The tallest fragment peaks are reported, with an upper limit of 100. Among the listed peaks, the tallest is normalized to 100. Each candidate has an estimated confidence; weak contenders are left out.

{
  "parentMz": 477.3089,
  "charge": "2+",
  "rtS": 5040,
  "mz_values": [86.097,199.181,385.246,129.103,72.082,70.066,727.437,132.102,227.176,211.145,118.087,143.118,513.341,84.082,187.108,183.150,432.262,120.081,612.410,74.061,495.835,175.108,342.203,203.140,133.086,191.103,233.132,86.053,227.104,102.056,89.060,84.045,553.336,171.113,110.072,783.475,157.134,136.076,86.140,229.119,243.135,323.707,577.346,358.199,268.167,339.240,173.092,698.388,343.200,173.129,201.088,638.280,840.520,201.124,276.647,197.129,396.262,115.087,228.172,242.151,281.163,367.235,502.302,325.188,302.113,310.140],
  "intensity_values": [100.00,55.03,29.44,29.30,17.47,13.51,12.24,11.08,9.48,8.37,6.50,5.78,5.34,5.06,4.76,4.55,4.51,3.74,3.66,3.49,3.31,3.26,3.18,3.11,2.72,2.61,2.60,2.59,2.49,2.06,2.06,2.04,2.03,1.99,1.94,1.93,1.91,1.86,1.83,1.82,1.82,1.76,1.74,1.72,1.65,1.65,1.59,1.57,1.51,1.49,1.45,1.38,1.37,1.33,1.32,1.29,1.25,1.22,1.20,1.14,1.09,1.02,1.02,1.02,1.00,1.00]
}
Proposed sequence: LIDVKPLGV
Reliability: very strong, 99%
Mods: none; Elemental formula: C45H80N10O12; Protein: Ubiquitin-like domain-containing CTD phosphatase 1 (UBLCP1, Q8WVY7); Position in protein: 226-234; Organism: Homo sapiens; Residues whose order the peaks leave open: P6-L7
Ions assigned:
70.066,P immonium
72.082,V immonium
84.082,K-NH3 immonium
86.097,L/I immonium
118.087,y1
143.118,internal-LG-CO
171.113,internal-LG
175.108,y2
183.150,internal-PL-CO
199.181,a2
201.124,internal-ID-CO
211.145,internal-PL
227.176,b2
228.172,internal-VK
229.119,internal-ID
268.167,internal-PLG
339.240,internal-KPL
342.203,b3
343.200,internal-DVK
367.235,y4-H2O
385.246,y4
396.262,internal-KPLG
513.341,y5
612.410,y6
727.437,y7
840.520,y8

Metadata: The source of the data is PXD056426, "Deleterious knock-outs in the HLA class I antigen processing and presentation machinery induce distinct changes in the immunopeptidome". Species of origin: Homo sapiens. Recorded for this sample: strain: HAP1; material: cultured cells; extract: HLA class I immunopeptides (W6/32 immunoprecipitation). Note that the peptides were measured with no protease digestion. The peptide ions were fragmented by HCD; the mass spectrometer was Q Exactive HF.